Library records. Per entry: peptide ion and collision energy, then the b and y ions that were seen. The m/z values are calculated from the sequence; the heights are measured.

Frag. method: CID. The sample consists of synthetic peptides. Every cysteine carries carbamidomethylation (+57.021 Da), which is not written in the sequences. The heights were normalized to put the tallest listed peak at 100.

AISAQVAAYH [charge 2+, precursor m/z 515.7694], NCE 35
-----
[846.410,100] = y8
[390.177,50] = y3
[641.362,37] = b7
[461.214,32] = y4
[560.283,27] = y5
[423.709,23] = y8++
[570.325,22] = b6
[688.341,22] = y6
[185.128,15] = b2
[759.378,14] = y7
[471.256,11] = b5
[319.140,8] = y2
[272.160,6] = b3
[712.399,6] = b8
[344.674,5] = y6++
[875.462,5] = b9
[343.198,4] = b4
[156.077,3] = y1
[480.251,3] = y9++
-----

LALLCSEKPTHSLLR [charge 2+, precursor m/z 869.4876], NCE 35
-----
[823.478,100] = y7
[951.573,35] = y8
[777.427,29] = y13++
[720.885,26] = y12++
[1167.648,21] = y10
[664.343,20] = y11++
[1327.679,19] = y11
[1080.616,13] = y9
[812.946,9] = y14++
[488.319,8] = y4
[625.378,8] = y5
[787.402,8] = b7
[298.213,6] = b3
[1250.656,6] = b11
[1563.856,6] = b14
[726.426,5] = y6
[915.497,5] = b8
[1440.763,5] = y12
[458.252,4] = b8++
[401.287,3] = y3
[411.297,3] = b4
[571.327,3] = b5
[669.348,3] = b12++
[1337.688,3] = b12
[1450.772,3] = b13
[412.243,2] = y7++
[658.359,2] = b6
[725.890,2] = b13++
[288.203,1] = y2
[476.290,1] = y8++
[540.812,1] = y9++
[584.328,1] = y10++
[782.432,1] = b14++
[1012.550,1] = b9
[1113.597,1] = b10
-----

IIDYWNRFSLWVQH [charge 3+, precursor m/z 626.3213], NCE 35
-----
[825.894,100] = y12++
[598.298,18] = b9++
[805.388,12] = b6
[686.849,10] = y10++
[768.381,10] = y11++
[882.436,8] = y13++
[569.283,7] = y4
[536.788,6] = y8++
[769.399,6] = y6
[554.782,5] = b8++
[227.175,4] = b2
[593.809,4] = y9++
[682.367,4] = y5
[342.202,3] = b3
[505.266,3] = b4
[383.204,2] = y3
[481.248,2] = b7++
[654.840,2] = b10++
[747.880,2] = b11++
[861.444,2] = b13++
[285.145,1] = y4++
[691.345,1] = b5
[797.414,1] = b12++
-----

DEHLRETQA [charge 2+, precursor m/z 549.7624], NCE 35
-----
[505.239,100] = b8++
[427.728,79] = y7++
[717.389,25] = y6
[492.249,24] = y8++
[604.305,22] = y5
[382.136,17] = b3
[441.209,14] = b7++
[881.411,13] = b7
[495.220,10] = b4
[780.363,8] = b6
[651.321,7] = b5
[319.161,6] = y3
[854.448,6] = y7
[448.204,5] = y4
[218.114,4] = y2
[245.077,2] = b2
[390.685,1] = b6++
-----

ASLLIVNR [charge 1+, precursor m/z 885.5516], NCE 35
-----
[385.245,100] = b4
[498.329,59] = b5
[597.397,41] = b6
[272.160,37] = b3
[727.482,23] = y6
[388.230,22] = y3
[501.314,20] = y4
[614.398,18] = y5
[289.162,9] = y2
[711.440,6] = b7
[814.515,3] = y7
-----

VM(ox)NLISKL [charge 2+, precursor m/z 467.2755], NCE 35
-----
[687.440,100] = y6
[587.322,64] = b5
[347.229,60] = y3
[460.313,50] = y4
[401.728,40] = b7++
[247.111,28] = b2
[674.354,26] = b6
[474.238,25] = b4
[260.197,20] = y2
[361.154,19] = b3
[802.449,19] = b7
[573.397,18] = y5
[417.741,16] = y7++
[834.475,10] = y7
[230.660,1] = y4++
-----

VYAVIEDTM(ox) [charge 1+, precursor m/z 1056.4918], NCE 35
-----
[891.446,100] = b8
[790.398,50] = b7
[675.371,44] = b6
[624.255,42] = y5
[546.329,27] = b5
[794.360,27] = y7
[723.323,19] = y6
[511.170,18] = y4
[433.245,13] = b4
[334.176,7] = b3
[382.128,3] = y3
[957.423,1] = y8
-----

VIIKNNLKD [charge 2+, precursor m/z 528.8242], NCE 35
-----
[422.748,100] = y7++
[844.489,100] = y7
[795.509,79] = b7
[462.305,67] = b8++
[479.290,54] = y8++
[731.405,36] = y6
[213.160,33] = b2
[603.310,26] = y5
[262.140,21] = y2
[454.339,20] = b4
[302.158,18] = y5++
[341.716,12] = b6++
[489.267,9] = y4
[682.425,9] = b6
[245.137,8] = y4++
[326.244,6] = b3
[284.694,4] = b5++
[568.382,4] = b5
[957.573,4] = y8
[366.206,3] = y6++
[398.258,3] = b7++
[227.673,2] = b4++
[375.224,2] = y3
-----

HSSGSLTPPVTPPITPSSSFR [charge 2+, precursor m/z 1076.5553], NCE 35
-----
[1482.795,100] = y14
[1088.573,44] = y10
[670.315,19] = b7
[1189.621,18] = y11
[1064.537,16] = b11
[1583.843,12] = y15
[963.489,11] = b10
[741.901,9] = y14++
[680.336,8] = y6
[781.384,6] = y7
[1385.742,6] = y13
[569.268,5] = b6
[1472.774,5] = b15
[1371.727,4] = b14
[991.521,3] = y9
[964.510,2] = y19++
[1008.026,2] = y20++
[1928.012,2] = y19
[1696.927,1] = y16
[1840.980,1] = y18
-----

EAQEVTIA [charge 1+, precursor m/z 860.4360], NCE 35
-----
[771.388,100] = b7
[658.304,21] = b6
[557.257,19] = b5
[458.188,4] = b4
[660.356,4] = y6
-----

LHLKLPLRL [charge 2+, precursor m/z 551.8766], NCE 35
-----
[486.329,100] = b8++
[852.603,63] = y7
[495.335,57] = y8++
[251.150,52] = b2
[739.519,44] = y6
[498.340,41] = y4
[364.234,38] = b3
[611.424,32] = y5
[971.651,16] = b8
[605.413,14] = b5
[492.329,8] = b4
[288.203,2] = y2
[408.279,2] = b7++
[426.805,2] = y7++
-----

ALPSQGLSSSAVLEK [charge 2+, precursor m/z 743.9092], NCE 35
-----
[651.849,100] = y13++
[820.441,6] = y8
[990.547,6] = y10
[389.239,3] = y3
[1098.579,3] = b12
[667.377,2] = b7
[733.409,2] = y7
[933.525,2] = y9
[1302.690,2] = y13
[559.345,1] = y5
[646.377,1] = y6
[1118.605,1] = y11
-----